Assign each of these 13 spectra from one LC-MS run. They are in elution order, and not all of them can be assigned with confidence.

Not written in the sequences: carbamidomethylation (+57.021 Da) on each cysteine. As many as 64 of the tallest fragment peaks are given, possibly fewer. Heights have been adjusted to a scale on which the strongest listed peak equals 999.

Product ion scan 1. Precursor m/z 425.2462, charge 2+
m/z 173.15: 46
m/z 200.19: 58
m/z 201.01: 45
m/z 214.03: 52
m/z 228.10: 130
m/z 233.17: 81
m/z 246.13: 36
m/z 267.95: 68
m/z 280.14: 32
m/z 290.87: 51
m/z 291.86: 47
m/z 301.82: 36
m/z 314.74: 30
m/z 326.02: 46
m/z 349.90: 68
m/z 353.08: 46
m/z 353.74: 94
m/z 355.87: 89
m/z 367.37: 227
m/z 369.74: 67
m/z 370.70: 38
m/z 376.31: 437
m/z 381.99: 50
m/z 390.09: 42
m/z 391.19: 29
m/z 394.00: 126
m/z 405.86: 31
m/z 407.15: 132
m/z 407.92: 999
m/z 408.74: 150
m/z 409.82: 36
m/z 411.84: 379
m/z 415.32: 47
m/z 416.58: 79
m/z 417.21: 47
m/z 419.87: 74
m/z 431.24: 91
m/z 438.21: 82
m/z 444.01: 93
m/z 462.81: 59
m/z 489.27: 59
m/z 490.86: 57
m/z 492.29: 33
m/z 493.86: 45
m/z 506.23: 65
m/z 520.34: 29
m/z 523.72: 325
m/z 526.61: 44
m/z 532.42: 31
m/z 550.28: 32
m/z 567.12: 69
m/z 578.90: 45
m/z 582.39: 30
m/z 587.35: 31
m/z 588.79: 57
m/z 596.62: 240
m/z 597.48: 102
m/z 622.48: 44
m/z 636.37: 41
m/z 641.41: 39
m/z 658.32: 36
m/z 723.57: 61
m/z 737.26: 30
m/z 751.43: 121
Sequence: unassigned
Neutral mass: 848.478 Da

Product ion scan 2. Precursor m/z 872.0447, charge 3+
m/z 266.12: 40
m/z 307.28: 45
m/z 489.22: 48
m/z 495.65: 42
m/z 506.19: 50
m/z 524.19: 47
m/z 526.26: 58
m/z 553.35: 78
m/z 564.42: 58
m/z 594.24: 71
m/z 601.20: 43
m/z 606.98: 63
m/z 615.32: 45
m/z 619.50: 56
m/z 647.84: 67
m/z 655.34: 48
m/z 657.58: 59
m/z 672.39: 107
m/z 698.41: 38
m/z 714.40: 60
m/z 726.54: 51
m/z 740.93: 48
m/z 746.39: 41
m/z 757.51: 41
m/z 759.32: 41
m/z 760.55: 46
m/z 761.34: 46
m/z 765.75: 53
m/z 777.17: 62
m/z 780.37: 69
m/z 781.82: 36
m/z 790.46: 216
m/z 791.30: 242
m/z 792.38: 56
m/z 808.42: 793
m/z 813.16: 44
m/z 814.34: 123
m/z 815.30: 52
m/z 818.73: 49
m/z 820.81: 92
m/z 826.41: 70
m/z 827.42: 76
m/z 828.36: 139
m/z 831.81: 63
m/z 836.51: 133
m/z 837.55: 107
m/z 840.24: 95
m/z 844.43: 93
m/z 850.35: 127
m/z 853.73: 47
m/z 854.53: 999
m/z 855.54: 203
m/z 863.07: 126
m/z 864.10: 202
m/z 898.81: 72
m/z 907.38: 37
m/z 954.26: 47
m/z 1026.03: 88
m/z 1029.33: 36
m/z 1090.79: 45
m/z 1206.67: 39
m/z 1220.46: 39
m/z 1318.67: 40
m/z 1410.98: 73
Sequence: unassigned
Neutral mass: 2613.112 Da

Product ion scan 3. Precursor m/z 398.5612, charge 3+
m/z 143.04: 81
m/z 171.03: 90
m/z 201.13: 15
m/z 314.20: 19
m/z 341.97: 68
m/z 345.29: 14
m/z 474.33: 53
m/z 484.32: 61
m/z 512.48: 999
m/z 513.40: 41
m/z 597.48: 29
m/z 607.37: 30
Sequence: KLSFMIEVAR - likely
Neutral mass: 1192.662 Da
Peak labels: {"y3": 345.29, "y4": 474.33, "b5": 607.37}

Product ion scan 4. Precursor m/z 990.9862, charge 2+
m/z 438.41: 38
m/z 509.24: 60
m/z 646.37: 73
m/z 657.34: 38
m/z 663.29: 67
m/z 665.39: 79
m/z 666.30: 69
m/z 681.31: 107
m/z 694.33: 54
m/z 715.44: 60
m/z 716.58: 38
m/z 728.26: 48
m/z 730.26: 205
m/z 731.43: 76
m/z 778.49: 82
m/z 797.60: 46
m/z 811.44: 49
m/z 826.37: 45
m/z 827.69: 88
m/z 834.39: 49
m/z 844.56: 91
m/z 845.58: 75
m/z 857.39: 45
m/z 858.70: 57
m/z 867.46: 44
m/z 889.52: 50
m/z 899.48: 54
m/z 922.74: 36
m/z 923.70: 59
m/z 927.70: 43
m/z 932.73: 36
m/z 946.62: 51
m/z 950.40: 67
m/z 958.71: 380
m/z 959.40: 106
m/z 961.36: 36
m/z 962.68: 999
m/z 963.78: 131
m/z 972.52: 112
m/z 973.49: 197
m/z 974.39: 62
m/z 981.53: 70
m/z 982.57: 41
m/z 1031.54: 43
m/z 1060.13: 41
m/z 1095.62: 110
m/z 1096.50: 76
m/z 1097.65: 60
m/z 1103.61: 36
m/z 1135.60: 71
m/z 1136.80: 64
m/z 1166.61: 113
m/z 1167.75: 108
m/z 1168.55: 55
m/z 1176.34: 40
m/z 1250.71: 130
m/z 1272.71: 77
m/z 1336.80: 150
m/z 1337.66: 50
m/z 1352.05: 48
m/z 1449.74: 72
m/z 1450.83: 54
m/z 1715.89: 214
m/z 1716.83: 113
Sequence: unknown
Neutral mass: 1979.958 Da

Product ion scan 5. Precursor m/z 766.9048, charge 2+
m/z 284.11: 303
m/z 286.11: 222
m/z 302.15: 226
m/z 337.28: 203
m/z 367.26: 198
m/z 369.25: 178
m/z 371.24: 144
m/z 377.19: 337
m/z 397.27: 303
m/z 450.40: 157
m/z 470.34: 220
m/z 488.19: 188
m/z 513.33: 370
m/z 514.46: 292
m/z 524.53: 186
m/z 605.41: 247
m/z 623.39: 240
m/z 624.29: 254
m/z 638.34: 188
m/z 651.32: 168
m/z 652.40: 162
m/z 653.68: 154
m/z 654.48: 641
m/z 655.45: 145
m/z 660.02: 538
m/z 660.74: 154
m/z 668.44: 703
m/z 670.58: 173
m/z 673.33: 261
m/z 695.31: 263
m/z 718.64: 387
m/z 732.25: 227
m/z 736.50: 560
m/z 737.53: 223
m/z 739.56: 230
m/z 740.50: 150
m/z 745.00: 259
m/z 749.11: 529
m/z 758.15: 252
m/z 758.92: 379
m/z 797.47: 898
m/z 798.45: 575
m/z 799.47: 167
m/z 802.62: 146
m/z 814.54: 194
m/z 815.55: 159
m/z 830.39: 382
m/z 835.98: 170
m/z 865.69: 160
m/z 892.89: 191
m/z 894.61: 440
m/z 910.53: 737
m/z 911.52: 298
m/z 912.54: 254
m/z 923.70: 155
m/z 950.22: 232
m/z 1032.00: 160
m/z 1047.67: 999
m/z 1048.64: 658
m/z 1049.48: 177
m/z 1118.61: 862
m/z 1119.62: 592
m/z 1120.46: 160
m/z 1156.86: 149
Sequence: no peptide assigned
Neutral mass: 1531.795 Da

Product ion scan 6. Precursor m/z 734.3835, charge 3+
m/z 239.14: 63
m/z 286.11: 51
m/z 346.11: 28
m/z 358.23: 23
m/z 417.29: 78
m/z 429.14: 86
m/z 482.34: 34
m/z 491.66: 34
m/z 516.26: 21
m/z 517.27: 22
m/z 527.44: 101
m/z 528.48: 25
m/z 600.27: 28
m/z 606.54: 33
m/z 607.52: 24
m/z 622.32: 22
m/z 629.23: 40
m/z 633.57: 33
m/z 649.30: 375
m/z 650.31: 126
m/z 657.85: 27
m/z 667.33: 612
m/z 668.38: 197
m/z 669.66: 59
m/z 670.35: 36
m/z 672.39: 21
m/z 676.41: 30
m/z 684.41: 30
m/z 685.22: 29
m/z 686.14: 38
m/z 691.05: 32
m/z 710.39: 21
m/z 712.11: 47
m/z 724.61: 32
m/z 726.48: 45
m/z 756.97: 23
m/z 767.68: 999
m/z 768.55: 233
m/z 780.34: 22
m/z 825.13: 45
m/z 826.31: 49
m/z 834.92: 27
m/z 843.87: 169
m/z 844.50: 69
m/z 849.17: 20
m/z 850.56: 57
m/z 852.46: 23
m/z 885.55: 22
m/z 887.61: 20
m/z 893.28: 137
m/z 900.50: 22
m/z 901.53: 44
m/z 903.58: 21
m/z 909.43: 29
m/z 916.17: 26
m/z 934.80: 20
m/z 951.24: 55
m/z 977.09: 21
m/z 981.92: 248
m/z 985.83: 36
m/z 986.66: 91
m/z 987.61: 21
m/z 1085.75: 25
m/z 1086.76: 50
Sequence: MVDAVSFLHDVSTGSKPVVGR - very likely
PTMs: none; Matched intensity: 13%; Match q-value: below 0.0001; Neutral mass: 2200.129 Da
Peak labels: {"b3": 346.11, "b4": 417.29, "b5": 516.26, "y5": 527.44, "y5 13C": 528.48, "y14++": 726.48, "y16++": 843.87, "y17++": 893.28, "y9": 900.50, "y11": 1086.76}

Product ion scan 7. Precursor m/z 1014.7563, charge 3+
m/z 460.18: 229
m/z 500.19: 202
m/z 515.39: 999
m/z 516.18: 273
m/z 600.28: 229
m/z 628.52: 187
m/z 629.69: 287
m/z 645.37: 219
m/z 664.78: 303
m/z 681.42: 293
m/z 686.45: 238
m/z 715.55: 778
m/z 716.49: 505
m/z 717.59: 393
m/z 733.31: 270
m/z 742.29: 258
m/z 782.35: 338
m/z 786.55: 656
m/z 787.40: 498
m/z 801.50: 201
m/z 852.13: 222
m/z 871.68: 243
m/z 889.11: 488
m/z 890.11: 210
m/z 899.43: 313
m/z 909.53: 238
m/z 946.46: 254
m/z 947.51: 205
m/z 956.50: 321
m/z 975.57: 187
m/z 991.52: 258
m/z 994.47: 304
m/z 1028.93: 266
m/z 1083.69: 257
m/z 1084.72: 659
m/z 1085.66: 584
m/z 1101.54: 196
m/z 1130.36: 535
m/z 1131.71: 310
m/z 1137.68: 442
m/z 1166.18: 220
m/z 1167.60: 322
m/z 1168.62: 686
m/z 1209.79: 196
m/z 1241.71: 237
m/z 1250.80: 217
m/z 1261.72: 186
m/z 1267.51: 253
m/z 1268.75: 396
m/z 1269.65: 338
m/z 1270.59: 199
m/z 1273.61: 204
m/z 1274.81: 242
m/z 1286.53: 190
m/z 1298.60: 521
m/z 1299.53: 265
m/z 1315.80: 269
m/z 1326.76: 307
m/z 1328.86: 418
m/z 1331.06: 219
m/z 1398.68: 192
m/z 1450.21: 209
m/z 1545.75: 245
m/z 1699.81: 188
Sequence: none found
Neutral mass: 3041.247 Da

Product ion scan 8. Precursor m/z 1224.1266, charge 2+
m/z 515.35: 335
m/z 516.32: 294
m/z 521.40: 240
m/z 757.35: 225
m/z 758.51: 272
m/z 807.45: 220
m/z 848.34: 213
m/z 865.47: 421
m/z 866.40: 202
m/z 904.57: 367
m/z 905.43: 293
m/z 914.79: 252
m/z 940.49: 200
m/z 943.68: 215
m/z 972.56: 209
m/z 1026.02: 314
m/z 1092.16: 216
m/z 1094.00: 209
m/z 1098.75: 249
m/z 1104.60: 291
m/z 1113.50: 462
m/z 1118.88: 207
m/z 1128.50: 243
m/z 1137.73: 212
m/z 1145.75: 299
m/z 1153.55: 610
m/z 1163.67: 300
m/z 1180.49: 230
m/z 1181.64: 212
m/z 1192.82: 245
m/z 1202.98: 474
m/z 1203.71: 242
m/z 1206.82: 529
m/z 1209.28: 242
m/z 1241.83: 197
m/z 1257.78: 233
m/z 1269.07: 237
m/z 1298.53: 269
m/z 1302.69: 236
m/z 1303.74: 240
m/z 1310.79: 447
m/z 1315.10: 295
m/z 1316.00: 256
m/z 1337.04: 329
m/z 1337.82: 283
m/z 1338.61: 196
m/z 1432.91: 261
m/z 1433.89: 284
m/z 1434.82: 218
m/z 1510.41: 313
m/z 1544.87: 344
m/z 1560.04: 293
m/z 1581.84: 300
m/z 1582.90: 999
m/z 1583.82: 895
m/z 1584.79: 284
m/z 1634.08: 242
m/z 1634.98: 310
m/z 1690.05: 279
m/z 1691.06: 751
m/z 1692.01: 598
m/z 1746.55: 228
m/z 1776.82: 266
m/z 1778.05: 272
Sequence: unidentified
Neutral mass: 2446.239 Da

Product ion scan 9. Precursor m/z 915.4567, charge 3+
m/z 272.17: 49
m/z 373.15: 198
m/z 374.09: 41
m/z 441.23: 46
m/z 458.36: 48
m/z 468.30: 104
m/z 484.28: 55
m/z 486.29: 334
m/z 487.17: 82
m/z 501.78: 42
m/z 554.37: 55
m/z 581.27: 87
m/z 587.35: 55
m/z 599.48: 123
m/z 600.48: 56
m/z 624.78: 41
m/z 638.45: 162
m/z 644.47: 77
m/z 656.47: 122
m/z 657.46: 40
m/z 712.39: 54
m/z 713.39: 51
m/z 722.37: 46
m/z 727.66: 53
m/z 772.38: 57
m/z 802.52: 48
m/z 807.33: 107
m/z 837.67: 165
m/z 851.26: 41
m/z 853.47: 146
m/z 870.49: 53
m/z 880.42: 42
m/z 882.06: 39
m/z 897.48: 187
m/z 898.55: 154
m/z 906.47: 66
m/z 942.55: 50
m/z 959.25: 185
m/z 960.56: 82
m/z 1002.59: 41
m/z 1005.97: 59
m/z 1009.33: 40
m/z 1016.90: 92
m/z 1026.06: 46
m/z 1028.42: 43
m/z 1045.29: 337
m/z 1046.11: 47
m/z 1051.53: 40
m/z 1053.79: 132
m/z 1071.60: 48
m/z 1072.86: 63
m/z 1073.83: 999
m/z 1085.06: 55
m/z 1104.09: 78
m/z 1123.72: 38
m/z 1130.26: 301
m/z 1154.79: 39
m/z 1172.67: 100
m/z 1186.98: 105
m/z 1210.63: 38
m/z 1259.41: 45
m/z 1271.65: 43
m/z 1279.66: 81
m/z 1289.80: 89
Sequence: SVWIIGGDGWAYDIGSGGVDHVLASGR - very likely
PTMs: none; Matched intensity: 60%; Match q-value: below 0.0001; Neutral mass: 2743.348 Da
Peak labels: {"b3": 373.15, "b3 13C": 374.09, "b4-H2O": 468.30, "b4": 486.29, "b4 13C": 487.17, "b5-H2O": 581.27, "b5": 599.48, "b5 13C": 600.48, "b6-H2O": 638.45, "b6": 656.47, "b6 13C": 657.46, "y17++": 837.67, "y25+++": 853.47, "y19++": 959.25, "y20++": 1016.90, "y21++": 1045.29, "b10": 1071.60, "y22++": 1073.83, "y23++": 1130.26, "y12": 1154.79, "y24++": 1186.98, "y25++": 1279.66}

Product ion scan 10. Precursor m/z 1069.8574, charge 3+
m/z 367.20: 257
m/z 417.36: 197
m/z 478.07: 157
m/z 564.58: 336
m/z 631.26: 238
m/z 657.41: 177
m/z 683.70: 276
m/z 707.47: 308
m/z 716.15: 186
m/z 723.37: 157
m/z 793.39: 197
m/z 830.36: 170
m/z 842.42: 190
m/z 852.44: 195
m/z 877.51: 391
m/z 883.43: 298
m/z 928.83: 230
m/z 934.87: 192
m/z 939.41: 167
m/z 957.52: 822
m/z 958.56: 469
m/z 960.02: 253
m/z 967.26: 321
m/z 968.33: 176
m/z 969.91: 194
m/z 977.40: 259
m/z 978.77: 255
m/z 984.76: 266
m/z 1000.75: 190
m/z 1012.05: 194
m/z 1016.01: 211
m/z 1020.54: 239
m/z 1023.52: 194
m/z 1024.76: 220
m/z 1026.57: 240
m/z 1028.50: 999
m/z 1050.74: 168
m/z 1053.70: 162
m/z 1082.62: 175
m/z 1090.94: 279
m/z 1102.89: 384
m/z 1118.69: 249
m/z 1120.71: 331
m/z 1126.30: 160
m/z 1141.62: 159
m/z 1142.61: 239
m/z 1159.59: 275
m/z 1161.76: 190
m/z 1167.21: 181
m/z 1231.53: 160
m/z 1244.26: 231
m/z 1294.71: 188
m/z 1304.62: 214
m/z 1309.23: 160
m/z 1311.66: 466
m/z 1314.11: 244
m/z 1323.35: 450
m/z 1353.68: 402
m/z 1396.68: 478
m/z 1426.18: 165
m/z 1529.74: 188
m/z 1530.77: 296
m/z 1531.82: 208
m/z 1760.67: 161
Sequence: MDRQDPLLDIAQELEEAVLADDYFIER - very likely
PTMs: none; Matched intensity: 32%; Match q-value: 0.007; Neutral mass: 3206.550 Da
Peak labels: {"y3": 417.36, "y6": 842.42, "y7-H2O": 939.41, "y7": 957.52, "y7 13C": 958.56, "b17++": 984.76, "y8": 1028.50, "y18-H2O++": 1053.70, "b19++": 1090.94, "b20++": 1126.30, "y9": 1141.62, "y11-NH3": 1294.71, "y11": 1311.66, "b23-NH3++ or b23-H2O++": 1314.11, "b12": 1396.68, "y26-H2O++": 1529.74}

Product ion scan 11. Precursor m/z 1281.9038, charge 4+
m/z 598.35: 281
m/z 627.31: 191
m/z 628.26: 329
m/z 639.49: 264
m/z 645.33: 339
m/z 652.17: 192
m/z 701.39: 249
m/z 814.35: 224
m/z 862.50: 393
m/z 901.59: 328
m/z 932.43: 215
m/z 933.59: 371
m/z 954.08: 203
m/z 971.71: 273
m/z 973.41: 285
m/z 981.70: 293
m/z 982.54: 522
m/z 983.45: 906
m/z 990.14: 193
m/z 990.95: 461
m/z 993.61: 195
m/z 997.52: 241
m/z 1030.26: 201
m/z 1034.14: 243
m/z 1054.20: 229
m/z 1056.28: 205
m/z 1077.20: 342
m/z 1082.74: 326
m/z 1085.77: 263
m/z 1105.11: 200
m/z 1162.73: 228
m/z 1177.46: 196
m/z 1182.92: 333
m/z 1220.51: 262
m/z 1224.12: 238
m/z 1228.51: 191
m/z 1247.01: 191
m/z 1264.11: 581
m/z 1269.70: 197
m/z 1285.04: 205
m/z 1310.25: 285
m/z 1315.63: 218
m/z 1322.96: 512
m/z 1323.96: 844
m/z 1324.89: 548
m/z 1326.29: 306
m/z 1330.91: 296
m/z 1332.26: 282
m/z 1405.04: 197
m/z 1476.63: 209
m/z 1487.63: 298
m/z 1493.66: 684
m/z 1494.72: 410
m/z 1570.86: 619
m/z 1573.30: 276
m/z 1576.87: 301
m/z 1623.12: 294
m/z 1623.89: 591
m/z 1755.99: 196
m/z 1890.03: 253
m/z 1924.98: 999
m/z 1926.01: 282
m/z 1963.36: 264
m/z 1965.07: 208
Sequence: unknown
Neutral mass: 5123.586 Da

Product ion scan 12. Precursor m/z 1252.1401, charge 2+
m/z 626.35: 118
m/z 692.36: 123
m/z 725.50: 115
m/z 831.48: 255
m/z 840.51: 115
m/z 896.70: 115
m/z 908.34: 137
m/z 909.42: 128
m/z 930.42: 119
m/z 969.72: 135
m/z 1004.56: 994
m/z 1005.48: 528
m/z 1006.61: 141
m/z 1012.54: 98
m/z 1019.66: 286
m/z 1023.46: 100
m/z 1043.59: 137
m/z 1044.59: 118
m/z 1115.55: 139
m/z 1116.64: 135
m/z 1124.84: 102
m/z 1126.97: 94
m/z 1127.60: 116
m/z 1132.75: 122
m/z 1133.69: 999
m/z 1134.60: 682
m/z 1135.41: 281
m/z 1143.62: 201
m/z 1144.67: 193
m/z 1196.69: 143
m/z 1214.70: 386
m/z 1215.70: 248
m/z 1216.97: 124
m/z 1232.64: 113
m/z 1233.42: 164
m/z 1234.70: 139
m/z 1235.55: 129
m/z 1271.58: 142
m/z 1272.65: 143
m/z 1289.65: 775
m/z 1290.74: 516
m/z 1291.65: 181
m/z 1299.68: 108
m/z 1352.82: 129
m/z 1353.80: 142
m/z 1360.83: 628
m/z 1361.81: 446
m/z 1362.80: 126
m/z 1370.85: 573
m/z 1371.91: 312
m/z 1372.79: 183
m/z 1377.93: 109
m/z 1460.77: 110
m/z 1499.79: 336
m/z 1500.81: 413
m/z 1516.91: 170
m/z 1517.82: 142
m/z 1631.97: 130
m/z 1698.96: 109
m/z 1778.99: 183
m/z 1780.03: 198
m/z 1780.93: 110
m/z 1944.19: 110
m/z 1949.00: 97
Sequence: VLDGAVAVFDGVAGVEPQSMTVWR - near certain
PTMs: none; Matched intensity: 66%; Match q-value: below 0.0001; Neutral mass: 2502.266 Da
Peak labels: {"b7": 626.35, "y5": 692.36, "b8": 725.50, "b10-H2O": 969.72, "y8": 1004.56, "y8 13C": 1005.48, "y9-H2O or a12": 1115.55, "y9": 1133.69, "y9 13C": 1134.60, "b12": 1143.62, "b13-H2O": 1196.69, "b13": 1214.70, "b13 13C": 1215.70, "y10": 1232.64, "b14 or y11-H2O": 1271.58, "y11-NH3": 1272.65, "y11": 1289.65, "y11 13C": 1290.74, "b15-H2O": 1352.82, "y12": 1360.83, "y12 13C": 1361.81, "b15": 1370.85, "b15 13C": 1371.91, "b16": 1499.79, "y14": 1516.91, "y14 13C": 1517.82, "y15": 1631.97, "y16": 1778.99, "y16 13C": 1780.03, "y18": 1949.00}

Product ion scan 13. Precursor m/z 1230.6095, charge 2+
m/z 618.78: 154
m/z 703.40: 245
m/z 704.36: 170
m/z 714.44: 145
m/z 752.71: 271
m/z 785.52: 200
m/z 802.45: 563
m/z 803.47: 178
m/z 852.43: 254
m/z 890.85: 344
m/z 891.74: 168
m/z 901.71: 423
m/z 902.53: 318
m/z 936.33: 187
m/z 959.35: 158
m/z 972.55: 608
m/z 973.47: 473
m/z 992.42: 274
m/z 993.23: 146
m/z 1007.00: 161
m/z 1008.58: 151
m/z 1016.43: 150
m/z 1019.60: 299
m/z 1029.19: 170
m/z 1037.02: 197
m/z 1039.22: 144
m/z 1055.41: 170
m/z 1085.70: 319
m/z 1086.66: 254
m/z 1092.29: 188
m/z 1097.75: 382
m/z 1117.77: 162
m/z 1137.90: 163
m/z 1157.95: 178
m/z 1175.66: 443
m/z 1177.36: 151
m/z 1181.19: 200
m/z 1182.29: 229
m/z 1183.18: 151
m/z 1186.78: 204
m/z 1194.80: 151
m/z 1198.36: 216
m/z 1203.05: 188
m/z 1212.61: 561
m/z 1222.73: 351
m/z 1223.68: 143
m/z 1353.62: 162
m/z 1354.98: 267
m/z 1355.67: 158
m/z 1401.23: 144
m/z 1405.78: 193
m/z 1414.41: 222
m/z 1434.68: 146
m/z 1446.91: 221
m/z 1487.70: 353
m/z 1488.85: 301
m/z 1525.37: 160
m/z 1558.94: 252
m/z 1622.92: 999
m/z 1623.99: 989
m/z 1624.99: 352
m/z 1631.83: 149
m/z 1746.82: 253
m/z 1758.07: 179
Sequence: unidentified
Neutral mass: 2459.204 Da

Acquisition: Sample organism: Cutibacterium granulosum DSM 20700. Peptides were generated by digestion with trypsin. The peptide ions were fragmented by CID; the mass spectrometer was Orbitrap Fusion Lumos. Fragment m/z values are accurate only to about 0.5.